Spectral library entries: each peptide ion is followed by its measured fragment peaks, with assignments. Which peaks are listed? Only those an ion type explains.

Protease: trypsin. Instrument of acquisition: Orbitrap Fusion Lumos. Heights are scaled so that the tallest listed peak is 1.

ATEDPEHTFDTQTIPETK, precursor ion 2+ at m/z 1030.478
-----
    pic 173.093 / 0.052 b2
    pic 199.107 / 0.091 int PE-CO
    pic 227.102 / 0.192 int PE
    pic 230.150 / 0.086 y2-H2O
    pic 248.160 / 0.537 y2
    pic 284.125 / 0.049 b3-H2O
    pic 328.150 / 0.158 int PET
    pic 359.191 / 0.098 y3-H2O
    pic 364.161 / 0.058 int PEH
    pic 417.161 / 0.050 b4
    pic 456.244 / 0.093 y4-H2O
    pic 474.255 / 1.000 y4
    pic 727.300 / 0.087 int PEHTFD
    pic 752.321 / 0.081 a7
    pic 780.316 / 0.119 b7
    pic 863.352 / 0.073 b8-H2O
    pic 881.359 / 0.117 b8
    pic 1028.427 / 0.058 b9
    pic 1143.456 / 0.163 b10
    pic 1226.496 / 0.083 b11-H2O
    pic 1244.493 / 0.093 b11
    pic 1354.549 / 0.054 b12-H2O
    pic 1372.572 / 0.094 b12
    pic 1455.588 / 0.328 b13-H2O
    pic 1473.598 / 0.107 b13
    pic 1586.696 / 0.054 b14
-----
Confidence: near certain, 99%

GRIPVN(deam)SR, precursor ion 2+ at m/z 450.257
-----
    pic 112.087 / 0.027 immonium R-NH3
    pic 158.092 / 0.063 y1-NH3
    pic 175.119 / 0.249 y1
    pic 197.103 / 0.114 b2-NH3
    pic 214.130 / 0.068 b2
    pic 245.124 / 0.032 y2-NH3
    pic 262.152 / 0.518 y2
    pic 299.219 / 0.024 a3
    pic 312.158 / 0.026 int PVN(deam)
    pic 327.215 / 0.031 b3
    pic 377.178 / 0.055 y3
    pic 495.343 / 0.064 a5
    pic 523.338 / 0.049 b5
    pic 573.301 / 0.166 y5
    pic 638.364 / 0.433 b6
    pic 686.388 / 0.041 y6
    pic 725.393 / 0.025 b7
    pic 899.504 / 1.000 parent
-----
Confidence: near certain, 99%

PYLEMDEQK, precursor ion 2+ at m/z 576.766
-----
    pic 129.102 / 0.548 y1-H2O
    pic 130.086 / 0.150 y1-NH3
    pic 136.076 / 0.321 immonium Y
    pic 147.113 / 0.333 y1
    pic 215.139 / 0.203 int LE-CO
    pic 233.129 / 0.935 a2
    pic 243.134 / 0.187 int LE
    pic 258.145 / 0.214 y2-NH3
    pic 261.123 / 0.485 b2
    pic 275.172 / 0.134 y2
    pic 386.203 / 0.173 y3-H2O
    pic 519.241 / 0.149 y4
    pic 650.283 / 0.338 y5
    pic 761.317 / 0.161 y6-H2O
    pic 779.326 / 0.537 y6
    pic 892.408 / 1.000 y7
    pic 1055.475 / 0.632 y8
-----
Confidence: near certain, 99%

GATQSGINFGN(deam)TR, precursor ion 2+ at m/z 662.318
-----
    pic 173.091 / 0.084 int AT
    pic 175.119 / 0.199 y1
    pic 212.103 / 0.273 b3-H2O
    pic 216.098 / 0.073 int QS
    pic 230.114 / 0.161 b3
    pic 276.167 / 1.000 y2
    pic 340.164 / 0.067 b4-H2O
    pic 448.212 / 0.087 y4
    pic 595.291 / 0.086 y5
    pic 653.310 / 0.092 parent-H2O++
    pic 709.332 / 0.332 y6
    pic 822.410 / 0.083 y7
    pic 879.438 / 0.256 y8
    pic 966.472 / 0.395 y9
    pic 1077.508 / 0.116 y10-NH3
    pic 1195.551 / 0.068 y11
-----
Confidence: near certain, 99%